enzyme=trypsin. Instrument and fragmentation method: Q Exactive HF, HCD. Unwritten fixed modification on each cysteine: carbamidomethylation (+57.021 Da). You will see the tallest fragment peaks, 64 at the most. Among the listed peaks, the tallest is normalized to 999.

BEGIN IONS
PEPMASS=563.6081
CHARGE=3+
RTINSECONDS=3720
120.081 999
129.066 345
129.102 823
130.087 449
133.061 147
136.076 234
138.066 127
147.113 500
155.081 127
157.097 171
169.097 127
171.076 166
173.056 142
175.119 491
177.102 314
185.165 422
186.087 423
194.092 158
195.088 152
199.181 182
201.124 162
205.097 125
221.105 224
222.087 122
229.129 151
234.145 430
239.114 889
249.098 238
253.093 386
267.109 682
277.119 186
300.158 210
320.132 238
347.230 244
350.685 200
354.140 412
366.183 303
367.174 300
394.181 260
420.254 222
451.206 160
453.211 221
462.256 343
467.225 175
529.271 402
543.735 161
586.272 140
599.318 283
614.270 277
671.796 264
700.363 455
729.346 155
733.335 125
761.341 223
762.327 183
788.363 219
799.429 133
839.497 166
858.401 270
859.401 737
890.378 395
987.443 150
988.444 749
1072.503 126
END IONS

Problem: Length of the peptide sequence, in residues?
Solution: A total of 16 residues.

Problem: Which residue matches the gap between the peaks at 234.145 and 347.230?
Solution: The distance between the peaks is 113.085, which fits the residue mass of leucine or isoleucine (L/I), 113.084.

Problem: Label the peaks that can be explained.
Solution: 120.081 (Imm-F), 239.114 (b4-H2O+), 129.102 (y1-H2O+), 147.113 (y1+), 700.363 (y6+), 130.087 (y1-NH3+), 234.145 (y2+), 186.087 (b3+), 354.140 (int. THD), 529.271 (y9-H2O++), 890.378 (b9+), 253.093 (int. HD), 129.066 (b2+), 462.256 (y4+), 599.318 (y5+), 614.270 (b7+), 671.796 (b13++), 394.181 (b5+), 347.230 (y3+), 136.076 (Imm-Y), 761.341 (b8+), 453.211 (int. VTHD), 300.158 (y5++), 350.685 (y6++), 277.119 (int. FE), 467.225 (int. EVTH), 201.124 (int. VT), 451.206 (b6+), 195.088 (int. HG), 586.272 (a7+), 799.429 (y7+)

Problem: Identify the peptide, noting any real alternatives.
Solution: GAGAHGYFEVTHDISK, probability 0.99

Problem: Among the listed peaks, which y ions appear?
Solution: y1, y2, y3, y4, y5, y6 and y7.

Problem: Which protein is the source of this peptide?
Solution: Peroxisomal catalase 1 (ctl-2, Q27487, Caenorhabditis elegans), residues 74 to 89.

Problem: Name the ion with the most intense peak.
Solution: The ion Imm-F accounts for m/z 120.081: the immonium ion of phenylalanine.